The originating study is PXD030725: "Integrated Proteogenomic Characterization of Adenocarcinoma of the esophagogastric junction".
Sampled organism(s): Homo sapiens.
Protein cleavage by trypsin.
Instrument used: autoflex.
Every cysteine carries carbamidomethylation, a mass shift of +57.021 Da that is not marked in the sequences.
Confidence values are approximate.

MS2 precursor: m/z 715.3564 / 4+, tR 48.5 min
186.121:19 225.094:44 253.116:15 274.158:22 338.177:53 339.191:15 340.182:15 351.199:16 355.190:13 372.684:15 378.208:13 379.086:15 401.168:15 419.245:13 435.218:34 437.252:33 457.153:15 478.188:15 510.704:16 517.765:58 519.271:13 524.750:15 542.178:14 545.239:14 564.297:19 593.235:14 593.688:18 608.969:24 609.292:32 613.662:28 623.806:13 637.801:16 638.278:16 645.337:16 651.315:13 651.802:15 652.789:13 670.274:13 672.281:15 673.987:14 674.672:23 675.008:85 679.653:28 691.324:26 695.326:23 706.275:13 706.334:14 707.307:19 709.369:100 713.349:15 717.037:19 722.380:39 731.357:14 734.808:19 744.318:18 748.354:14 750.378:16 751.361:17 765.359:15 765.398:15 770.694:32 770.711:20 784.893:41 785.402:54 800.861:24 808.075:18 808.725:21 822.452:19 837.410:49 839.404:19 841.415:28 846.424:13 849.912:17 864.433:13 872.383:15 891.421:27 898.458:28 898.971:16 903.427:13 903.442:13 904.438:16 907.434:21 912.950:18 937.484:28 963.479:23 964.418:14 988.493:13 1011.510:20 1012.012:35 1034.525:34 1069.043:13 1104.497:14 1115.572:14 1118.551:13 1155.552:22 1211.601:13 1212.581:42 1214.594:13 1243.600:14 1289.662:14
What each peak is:
* 709.369 = y6
* 355.190 = y6^2
* 822.452 = y7 +I
* 937.484 = y8 +D
* 1034.525 = y9 +P
* 517.765 = y9^2
* 623.806 = y11^2 +PD
* 784.893 = y14^2 +HGK
* 898.458 = y16^2 +VQ
* 1011.510 = y18^2 +PE
* 674.672 = y18^3
* 1069.043 = y19^2 +D
* 751.361 = y20^3 +D
* 1211.601 = y22^2 +LG
* 808.075 = y22^3
* 225.094 = b2 +SH
* 338.177 = b3 +I
* 437.252 = b4 +V
* 722.380 = b7 +LGD
* 837.410 = b8 +D
* 912.950 = b17^2
* 608.969 = b17^3
* 679.653 = b19^3 +PD
* 419.245 = b4-H2O
* 846.424 = b16-H2O^2
* 904.438 = b17-NH3^2
* 401.168 = internal LGDD
* 457.153 = internal DDPE
* 785.402 = y14^2 13C
* 1012.012 = y18^2 13C
Suggested sequence: SHIVLGDDPEVQHGKPDPDIFLACAK
Assignment confidence: confident, 99%
Close rivals: none found
Chemical formula: C126H196N34O40S; Calculated monoisotopic mass: 2857.4069 Da; Precursor mass error: -3.6 ppm; Explained intensity: 40%; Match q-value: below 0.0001; Source protein: Pseudouridine-5'-phosphatase (PUDP, Q08623); Cleavage: one end was not made by the enzyme; Residues whose order the peaks leave open: S1-H2, L5-G6, P9-E10, V11-Q12, H13-K15, P16-D17, F21-K26